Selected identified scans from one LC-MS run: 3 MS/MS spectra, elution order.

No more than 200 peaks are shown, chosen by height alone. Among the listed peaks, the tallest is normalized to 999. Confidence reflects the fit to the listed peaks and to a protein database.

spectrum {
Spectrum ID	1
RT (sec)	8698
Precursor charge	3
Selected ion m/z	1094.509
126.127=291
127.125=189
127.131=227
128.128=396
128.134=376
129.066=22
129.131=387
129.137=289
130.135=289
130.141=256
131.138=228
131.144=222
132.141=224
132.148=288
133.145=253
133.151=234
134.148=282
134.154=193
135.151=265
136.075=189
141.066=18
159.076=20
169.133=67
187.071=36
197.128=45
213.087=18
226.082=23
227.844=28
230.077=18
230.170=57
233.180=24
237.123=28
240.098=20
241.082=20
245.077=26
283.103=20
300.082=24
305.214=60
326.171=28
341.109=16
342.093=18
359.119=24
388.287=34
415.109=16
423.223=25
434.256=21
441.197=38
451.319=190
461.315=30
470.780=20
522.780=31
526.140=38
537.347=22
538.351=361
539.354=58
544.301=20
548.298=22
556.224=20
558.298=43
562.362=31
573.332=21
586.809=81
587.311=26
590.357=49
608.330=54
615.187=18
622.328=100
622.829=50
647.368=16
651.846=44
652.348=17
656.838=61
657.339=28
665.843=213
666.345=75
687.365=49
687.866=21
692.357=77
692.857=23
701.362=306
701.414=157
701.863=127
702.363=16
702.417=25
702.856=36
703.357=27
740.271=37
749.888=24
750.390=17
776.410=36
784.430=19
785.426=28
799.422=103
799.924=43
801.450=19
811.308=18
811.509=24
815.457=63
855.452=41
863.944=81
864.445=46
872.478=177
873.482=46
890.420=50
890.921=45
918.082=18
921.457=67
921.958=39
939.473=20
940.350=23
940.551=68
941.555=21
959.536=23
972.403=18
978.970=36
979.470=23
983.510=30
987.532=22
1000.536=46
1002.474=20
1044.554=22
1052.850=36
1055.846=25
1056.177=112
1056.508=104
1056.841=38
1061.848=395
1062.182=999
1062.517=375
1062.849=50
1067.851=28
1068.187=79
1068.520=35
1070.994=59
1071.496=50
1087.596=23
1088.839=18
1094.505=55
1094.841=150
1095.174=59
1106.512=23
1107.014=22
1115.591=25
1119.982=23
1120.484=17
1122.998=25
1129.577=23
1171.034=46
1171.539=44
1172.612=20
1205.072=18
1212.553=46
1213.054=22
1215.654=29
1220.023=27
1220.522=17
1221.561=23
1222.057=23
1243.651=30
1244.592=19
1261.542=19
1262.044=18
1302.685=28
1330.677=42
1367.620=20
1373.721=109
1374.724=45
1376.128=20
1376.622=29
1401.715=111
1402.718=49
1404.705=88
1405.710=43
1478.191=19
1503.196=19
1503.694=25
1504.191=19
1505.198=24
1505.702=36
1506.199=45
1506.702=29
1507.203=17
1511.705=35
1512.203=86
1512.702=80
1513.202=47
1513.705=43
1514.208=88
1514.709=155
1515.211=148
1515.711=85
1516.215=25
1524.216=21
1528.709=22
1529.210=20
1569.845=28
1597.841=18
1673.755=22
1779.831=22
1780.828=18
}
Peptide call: [+304.2071]-ENVEYIEREES[+79.9663]DGEYDEFGRK[+304.2071], probability 90%
Modified residues: a TMTpro tag on the N-terminus, phosphorylation on S11 and a TMTpro tag on K21 | Theoretical neutral mass: 3280.5058 Da | Taxon: Homo sapiens | Order taken from the database: I6-D12, G13-D16, F18-R20
Assigned peaks: 126.127 [tag reporter]; 127.125 [tag reporter]; 127.131 [tag reporter]; 128.128 [tag reporter]; 128.134 [tag reporter]; 129.131 [tag reporter]; 129.137 [tag reporter]; 130.135 [tag reporter]; 130.141 [tag reporter]; 131.138 [tag reporter]; 131.144 [tag reporter]; 132.141 [tag reporter]; 132.148 [tag reporter]; 133.145 [tag reporter]; 133.151 [tag reporter]; 134.148 [tag reporter]; 134.154 [tag reporter]; 135.151 [tag reporter]; 136.075 [imm. Y]; 305.214 [cleaved tag]; 434.256 [b1]; 451.319 [y1]; 470.780 [y5++]; 548.298 [b2]; 647.368 [b3]; 702.856 [y9++]; 703.357 [y9++ 13C]; 776.410 [b4]; 811.509 [y4]; 890.420 [b12-H3PO4++]; 890.921 [b12-H3PO4++ 13C]; 921.457 [b5-H2O]; 939.473 [b5]; 940.551 [y5]; 941.555 [y5 13C]; 1061.848 [parent-H3PO4+++]; 1062.182 [parent-H3PO4+++ 13C]; 1062.517 [parent-H3PO4+++ 13C2]; 1062.849 [parent-H3PO4+++ 13C3]; 1088.839 [parent-NH3+++]; 1094.505 [parent+++]; 1094.841 [parent+++ 13C]; 1095.174 [parent+++ 13C2]; 1367.620 [y19++]; 1404.705 [y9]; 1405.710 [y9 13C]; 1779.831 [b12-H3PO4]; 1780.828 [b12-H3PO4 13C]

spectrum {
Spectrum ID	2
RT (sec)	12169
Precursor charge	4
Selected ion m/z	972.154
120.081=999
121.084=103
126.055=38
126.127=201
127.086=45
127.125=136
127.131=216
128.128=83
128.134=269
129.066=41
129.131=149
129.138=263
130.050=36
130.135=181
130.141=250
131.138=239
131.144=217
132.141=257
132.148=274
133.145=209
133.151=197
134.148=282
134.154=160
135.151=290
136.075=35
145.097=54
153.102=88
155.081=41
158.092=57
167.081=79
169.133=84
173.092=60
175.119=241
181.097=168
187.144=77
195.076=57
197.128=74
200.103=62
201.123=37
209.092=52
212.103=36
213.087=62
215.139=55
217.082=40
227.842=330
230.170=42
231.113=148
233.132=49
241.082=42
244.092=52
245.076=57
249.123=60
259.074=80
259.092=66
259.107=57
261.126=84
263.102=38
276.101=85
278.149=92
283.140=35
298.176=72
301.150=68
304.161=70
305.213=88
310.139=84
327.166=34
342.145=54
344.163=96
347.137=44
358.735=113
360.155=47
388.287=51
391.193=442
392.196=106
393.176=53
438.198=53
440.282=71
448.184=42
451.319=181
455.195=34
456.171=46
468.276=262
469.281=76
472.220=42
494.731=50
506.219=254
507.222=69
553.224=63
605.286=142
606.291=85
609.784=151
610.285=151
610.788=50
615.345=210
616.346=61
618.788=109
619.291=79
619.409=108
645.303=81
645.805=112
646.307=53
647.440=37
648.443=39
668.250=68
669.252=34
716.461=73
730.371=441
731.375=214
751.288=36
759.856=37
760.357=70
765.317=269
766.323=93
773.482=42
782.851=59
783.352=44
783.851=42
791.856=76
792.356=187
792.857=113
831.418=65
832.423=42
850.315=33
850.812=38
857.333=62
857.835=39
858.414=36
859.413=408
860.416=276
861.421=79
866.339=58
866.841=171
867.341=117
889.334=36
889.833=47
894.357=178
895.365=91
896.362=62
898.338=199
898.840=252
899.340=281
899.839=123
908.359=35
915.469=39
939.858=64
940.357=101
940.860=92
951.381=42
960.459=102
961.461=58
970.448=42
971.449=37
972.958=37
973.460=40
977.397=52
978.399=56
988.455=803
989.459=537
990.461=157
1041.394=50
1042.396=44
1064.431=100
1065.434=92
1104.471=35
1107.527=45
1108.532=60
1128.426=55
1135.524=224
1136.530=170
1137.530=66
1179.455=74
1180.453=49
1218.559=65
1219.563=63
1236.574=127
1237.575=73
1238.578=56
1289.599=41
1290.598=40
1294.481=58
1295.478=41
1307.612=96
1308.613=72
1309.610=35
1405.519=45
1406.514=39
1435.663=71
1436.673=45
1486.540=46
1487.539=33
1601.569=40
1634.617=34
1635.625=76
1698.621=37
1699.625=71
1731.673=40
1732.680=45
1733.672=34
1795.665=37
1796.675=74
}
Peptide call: [+304.2071]-YFDEEFTAQM[+15.9949]ITIT[+79.9663]PPDQDDSM[+15.9949]EC[+57.0215]VDSER, probability 95%; or [+304.2071]-YFDEEFTAQM[+15.9949]IT[+79.9663]ITPPDQDDSM[+15.9949]EC[+57.0215]VDSER, probability 5%
Modified residues: a TMTpro tag on the N-terminus, oxidation on M10, phosphorylation on T14, oxidation on M22 and carbamidomethylation on C24 | Theoretical neutral mass: 3884.5953 Da | Taxon: Homo sapiens | Order taken from the database: M10-T14, Q18-D20
Assigned peaks (first sequence): 120.081 [imm. F]; 121.084 [imm. F 13C]; 126.127 [tag reporter]; 127.125 [tag reporter]; 127.131 [tag reporter]; 128.128 [tag reporter]; 128.134 [tag reporter]; 129.131 [tag reporter]; 129.138 [tag reporter]; 130.135 [tag reporter]; 130.141 [tag reporter]; 131.138 [tag reporter]; 131.144 [tag reporter]; 132.141 [tag reporter]; 132.148 [tag reporter]; 133.145 [tag reporter]; 133.151 [tag reporter]; 134.148 [tag reporter]; 134.154 [tag reporter]; 135.151 [tag reporter]; 136.075 [imm. Y]; 145.097 [int(TA-CO)]; 155.081 [int(TA-H2O)]; 158.092 [y1-NH3]; 173.092 [int(TA)]; 175.119 [y1]; 187.144 [int(IT-CO)]; 197.128 [int(IT-H2O)]; 200.103 [int(AQ)]; 213.087 [int(PD)]; 215.139 [int(IT)]; 217.082 [int(SE)]; 231.113 [int(FT-H2O)]; 233.132 [int(M[+15.9949]I-CO)]; 241.082 [int(EE-H2O)]; 244.092 [int(DQ)]; 245.076 [int(DE)]; 249.123 [int(FT)]; 259.092 [int(EE)]; 261.126 [int(M[+15.9949]I)]; 263.102 [int(FD)]; 276.101 [int(QM[+15.9949])]; 283.140 [int(TAQ-H2O)]; 301.150 [int(TAQ)]; 304.161 [y2]; 305.213 [cleaved tag]; 310.139 [int(PPD)]; 347.137 [int(AQM[+15.9949])]; 391.193 [y3]; 392.196 [y3 13C]; 438.198 [int(PPDQ)]; 440.282 [a1]; 448.184 [int(TAQM[+15.9949])]; 456.171 [int(PDQD)]; 468.276 [b1]; 469.281 [b1 13C]; 506.219 [y4]; 507.222 [y4 13C]; 553.224 [int(PPDQD)]; 605.286 [y5]; 606.291 [y5 13C]; 615.345 [b2]; 616.346 [b2 13C]; 668.250 [int(PPDQDD)]; 669.252 [int(PPDQDD) 13C]; 730.371 [b3]; 731.375 [b3 13C]; 765.317 [y6]; 766.323 [y6 13C]; 831.418 [a4]; 832.423 [a4 13C]; 859.413 [b4]; 860.416 [b4 13C]; 861.421 [b4 13C2]; 866.339 [y15-CH4SO++]; 889.334 [y15-H2O++]; 889.833 [y15-NH3++]; 894.357 [y7]; 895.365 [y7 13C]; 896.362 [y7 13C2]; 898.338 [y15++]; 898.840 [y15++ 13C]; 899.340 [y15++ 13C2]; 899.839 [y15++ 13C3]; 939.858 [y16-H3PO4++]; 940.357 [y16-H3PO4++ 13C]; 940.860 [y16-H3PO4++ 13C2]; 960.459 [a5]; 961.461 [a5 13C]; 970.448 [b5-H2O]; 971.449 [b5-H2O 13C]; 977.397 [y8-CH4SO]; 978.399 [y8-CH4SO 13C]; 988.455 [b5]; 989.459 [b5 13C]; 990.461 [b5 13C2]; 1041.394 [y8]; 1042.396 [y8 13C]; 1064.431 [y9-CH4SO]; 1065.434 [y9-CH4SO 13C]; 1107.527 [a6]; 1108.532 [a6 13C]; 1128.426 [y9]; 1135.524 [b6]; 1136.530 [b6 13C]; 1137.530 [b6 13C2]; 1179.455 [y10-CH4SO]; 1180.453 [y10-CH4SO 13C]; 1218.559 [b7-H2O]; 1219.563 [b7-H2O 13C]; 1236.574 [b7]; 1237.575 [b7 13C]; 1238.578 [b7 13C2]; 1289.599 [b8-H2O]; 1290.598 [b8-H2O 13C]; 1294.481 [y11-CH4SO]; 1295.478 [y11-CH4SO 13C]; 1307.612 [b8]; 1308.613 [b8 13C]; 1309.610 [b8 13C2]; 1435.663 [b9]; 1436.673 [b9 13C]; 1486.540 [y12]; 1487.539 [y12 13C]; 1601.569 [y13]; 1634.617 [y14-CH4SO]; 1698.621 [y14]; 1699.625 [y14 13C]; 1731.673 [y15-CH4SO]; 1732.680 [y15-CH4SO 13C]; 1733.672 [y15-CH4SO 13C2]; 1795.665 [y15]; 1796.675 [y15 13C]

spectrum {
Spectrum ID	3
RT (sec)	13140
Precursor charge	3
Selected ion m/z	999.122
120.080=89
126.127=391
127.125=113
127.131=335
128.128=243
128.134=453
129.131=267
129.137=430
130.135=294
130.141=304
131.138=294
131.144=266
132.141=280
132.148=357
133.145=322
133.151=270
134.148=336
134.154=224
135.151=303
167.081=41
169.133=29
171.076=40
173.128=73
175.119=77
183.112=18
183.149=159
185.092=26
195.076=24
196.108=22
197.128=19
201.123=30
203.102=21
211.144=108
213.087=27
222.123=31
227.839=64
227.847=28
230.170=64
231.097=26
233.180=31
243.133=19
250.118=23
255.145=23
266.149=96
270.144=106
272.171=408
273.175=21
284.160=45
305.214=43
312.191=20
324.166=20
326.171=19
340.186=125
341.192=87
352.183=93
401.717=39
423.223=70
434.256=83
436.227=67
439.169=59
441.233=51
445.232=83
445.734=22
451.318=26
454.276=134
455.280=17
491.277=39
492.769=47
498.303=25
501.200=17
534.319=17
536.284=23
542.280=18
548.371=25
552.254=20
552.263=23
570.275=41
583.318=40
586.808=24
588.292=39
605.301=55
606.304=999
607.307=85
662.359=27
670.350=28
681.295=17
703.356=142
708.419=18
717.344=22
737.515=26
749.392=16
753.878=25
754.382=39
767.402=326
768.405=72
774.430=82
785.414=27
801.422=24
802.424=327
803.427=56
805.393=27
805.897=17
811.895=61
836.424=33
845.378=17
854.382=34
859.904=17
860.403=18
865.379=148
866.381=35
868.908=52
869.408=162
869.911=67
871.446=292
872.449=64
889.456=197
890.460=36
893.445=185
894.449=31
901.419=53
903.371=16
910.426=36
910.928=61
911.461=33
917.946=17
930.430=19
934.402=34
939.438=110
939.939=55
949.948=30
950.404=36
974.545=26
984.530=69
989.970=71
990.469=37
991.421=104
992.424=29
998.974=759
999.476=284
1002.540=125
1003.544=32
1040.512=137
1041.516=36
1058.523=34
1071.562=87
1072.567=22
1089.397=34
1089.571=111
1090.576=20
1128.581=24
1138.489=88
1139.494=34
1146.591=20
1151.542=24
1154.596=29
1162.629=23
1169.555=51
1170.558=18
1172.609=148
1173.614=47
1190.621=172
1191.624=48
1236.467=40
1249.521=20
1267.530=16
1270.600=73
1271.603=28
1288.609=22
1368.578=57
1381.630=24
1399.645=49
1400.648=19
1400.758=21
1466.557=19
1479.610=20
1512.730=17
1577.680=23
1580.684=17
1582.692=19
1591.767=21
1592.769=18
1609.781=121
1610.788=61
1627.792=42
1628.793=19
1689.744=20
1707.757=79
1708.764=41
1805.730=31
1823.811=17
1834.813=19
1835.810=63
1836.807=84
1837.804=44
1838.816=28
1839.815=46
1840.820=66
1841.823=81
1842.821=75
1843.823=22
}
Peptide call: [+304.2071]-EGDPVSLSTPLETEFGS[+79.9663]PSELS[+79.9663]PR, probability 99%
Modified residues: a TMTpro tag on the N-terminus, phosphorylation on S17 and phosphorylation on S22 | Theoretical neutral mass: 2994.3473 Da | Taxon: Homo sapiens | Order taken from the database: P10-L11, T13-E14, G16-S17, P18-S19
Assigned peaks: 120.080 [imm. F]; 126.127 [tag reporter]; 127.125 [tag reporter]; 127.131 [tag reporter]; 128.128 [tag reporter]; 128.134 [tag reporter]; 129.131 [tag reporter]; 129.137 [tag reporter]; 130.135 [tag reporter]; 130.141 [tag reporter]; 131.138 [tag reporter]; 131.144 [tag reporter]; 132.141 [tag reporter]; 132.148 [tag reporter]; 133.145 [tag reporter]; 133.151 [tag reporter]; 134.148 [tag reporter]; 134.154 [tag reporter]; 135.151 [tag reporter]; 167.081 [int(PS-H2O)]; 169.133 [int(PV-CO)]; 173.128 [int(SL-CO)]; 175.119 [y1]; 183.112 [int(SL-H2O)]; 183.149 [int(PL-CO)]; 185.092 [int(PS)]; 197.128 [int(PV)]; 201.123 [int(SL)]; 203.102 [int(ET-CO)]; 211.144 [int(PL)]; 213.087 [int(DP)]; 231.097 [int(ET)]; 243.133 [int(LE)]; 255.145 [y2-NH3]; 266.149 [int(PVS-H2O)]; 272.171 [y2]; 273.175 [y2 13C]; 284.160 [int(PVS)]; 305.214 [cleaved tag]; 312.191 [int(TPL)]; 340.186 [int(PLE)]; 434.256 [b1]; 439.169 [y3]; 441.233 [int(TPLE)]; 454.276 [y4-H3PO4]; 455.280 [y4-H3PO4 13C]; 491.277 [b2]; 552.254 [y4]; 570.275 [int(PLETE)]; 583.318 [y5-H3PO4]; 588.292 [b3-H2O]; 606.304 [b3]; 607.307 [b3 13C]; 670.350 [y6-H3PO4]; 681.295 [y5]; 703.356 [b4]; 717.344 [int(PLETEF)]; 767.402 [y7-H3PO4]; 768.405 [y7-H3PO4 13C]; 774.430 [a5]; 802.424 [b5]; 803.427 [b5 13C]; 854.382 [y15-H3PO4++]; 865.379 [y7]; 866.381 [y7 13C]; 871.446 [b6-H2O]; 872.449 [b6-H2O 13C]; 889.456 [b6]; 890.460 [b6 13C]; 903.371 [y15++]; 934.402 [y8-H3PO4]; 974.545 [a7]; 984.530 [b7-H2O]; 991.421 [y9-H3PO4]; 992.424 [y9-H3PO4 13C]; 1002.540 [b7]; 1003.544 [b7 13C]; 1071.562 [b8-H2O]; 1072.567 [b8-H2O 13C]; 1089.397 [y9]; 1089.571 [b8]; 1090.576 [b8 13C]; 1138.489 [y10-H3PO4]; 1139.494 [y10-H3PO4 13C]; 1162.629 [a9]; 1172.609 [b9-H2O]; 1173.614 [b9-H2O 13C]; 1190.621 [b9]; 1191.624 [b9 13C]; 1236.467 [y10]; 1267.530 [y11-H3PO4]; 1368.578 [y12-H3PO4]; 1400.758 [b11]; 1466.557 [y12]; 1707.757 [y15-H3PO4]; 1708.764 [y15-H3PO4 13C]; 1805.730 [y15]

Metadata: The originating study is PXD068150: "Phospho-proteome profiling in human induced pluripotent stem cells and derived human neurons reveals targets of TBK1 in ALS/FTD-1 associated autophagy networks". Sample organism: Homo sapiens. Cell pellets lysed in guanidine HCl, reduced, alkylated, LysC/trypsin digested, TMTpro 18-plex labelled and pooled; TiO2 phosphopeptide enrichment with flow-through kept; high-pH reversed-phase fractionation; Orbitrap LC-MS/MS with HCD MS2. Sample conditions: method: TMTpro 18-plex, Orbitrap HCD MS2. The proteins underwent trypsin digestion. How were the ions fragmented? By HCD.